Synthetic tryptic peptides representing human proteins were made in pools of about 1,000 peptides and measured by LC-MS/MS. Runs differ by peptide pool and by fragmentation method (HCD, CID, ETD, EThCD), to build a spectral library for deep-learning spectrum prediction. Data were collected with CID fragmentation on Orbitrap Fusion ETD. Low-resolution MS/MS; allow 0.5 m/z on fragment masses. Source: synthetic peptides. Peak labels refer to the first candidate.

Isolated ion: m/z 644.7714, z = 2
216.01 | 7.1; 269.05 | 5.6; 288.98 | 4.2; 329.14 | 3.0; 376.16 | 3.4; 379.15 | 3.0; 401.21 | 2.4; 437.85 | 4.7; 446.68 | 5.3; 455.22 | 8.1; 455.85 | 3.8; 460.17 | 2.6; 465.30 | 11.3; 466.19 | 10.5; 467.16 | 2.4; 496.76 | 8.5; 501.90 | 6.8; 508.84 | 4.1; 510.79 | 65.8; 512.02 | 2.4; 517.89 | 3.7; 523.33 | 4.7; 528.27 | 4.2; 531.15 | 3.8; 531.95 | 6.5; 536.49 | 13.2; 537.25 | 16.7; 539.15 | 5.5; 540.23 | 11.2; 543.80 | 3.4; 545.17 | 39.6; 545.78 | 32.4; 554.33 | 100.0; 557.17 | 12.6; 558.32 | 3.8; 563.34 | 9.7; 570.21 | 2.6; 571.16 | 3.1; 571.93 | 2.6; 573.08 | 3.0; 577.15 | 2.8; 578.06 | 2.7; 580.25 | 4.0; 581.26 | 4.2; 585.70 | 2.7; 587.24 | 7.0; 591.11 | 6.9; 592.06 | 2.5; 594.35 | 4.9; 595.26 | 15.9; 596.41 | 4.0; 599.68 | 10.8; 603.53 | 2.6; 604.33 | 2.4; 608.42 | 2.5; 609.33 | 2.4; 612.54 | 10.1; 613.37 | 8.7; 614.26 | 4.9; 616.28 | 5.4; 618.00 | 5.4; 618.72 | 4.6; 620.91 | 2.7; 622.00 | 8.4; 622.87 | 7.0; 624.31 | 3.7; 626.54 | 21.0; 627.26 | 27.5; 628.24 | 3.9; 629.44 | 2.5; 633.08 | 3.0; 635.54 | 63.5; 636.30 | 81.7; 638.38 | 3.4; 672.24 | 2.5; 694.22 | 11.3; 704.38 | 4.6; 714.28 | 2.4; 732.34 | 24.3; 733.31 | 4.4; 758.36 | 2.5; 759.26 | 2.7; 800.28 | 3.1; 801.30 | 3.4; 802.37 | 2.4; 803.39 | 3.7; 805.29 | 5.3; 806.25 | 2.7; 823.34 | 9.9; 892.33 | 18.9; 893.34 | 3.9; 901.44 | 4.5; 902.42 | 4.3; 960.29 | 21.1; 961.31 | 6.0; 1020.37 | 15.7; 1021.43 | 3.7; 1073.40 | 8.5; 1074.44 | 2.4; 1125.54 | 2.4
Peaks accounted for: 269.05 y2 | 557.17 y4 | 694.22 y5 | 823.34 y6 | 960.29 y7 | 1073.40 y8 | 537.25 y8++ | 216.01 b2 | 329.14 b3 | 466.19 b4 | 595.26 b5 | 732.34 b6 | 892.33 b7 | 1020.37 b8 | 510.79 b8++ | 554.33 b9++ | 379.15 y3-H2O | 539.15 y4-H2O | 540.23 y4-NH3 | 805.29 y6-H2O | 577.15 b5-H2O | 714.28 b6-H2O | 545.17 b9-H2O++ | 635.54 precursor-H2O++ | 467.16 b4 13C | 558.32 y4 13C | 596.41 b5 13C | 733.31 b6 13C | 893.34 b7 13C | 961.31 y7 13C | 1021.43 b8 13C | 1074.44 y8 13C
Peptide call: TNIHEHC(+57.02)QSY [0.99]
Mods: carbamidomethylation on C7
Elemental formula: C53H77N17O19S
Monoisotopic mass: 1287.5302 Da
Precursor mass error: -1.5 ppm
Cleavages seen: 8 of 9
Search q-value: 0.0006
Cleavage: one end was not made by the enzyme
Order not fixed by the main ion series: T1-N2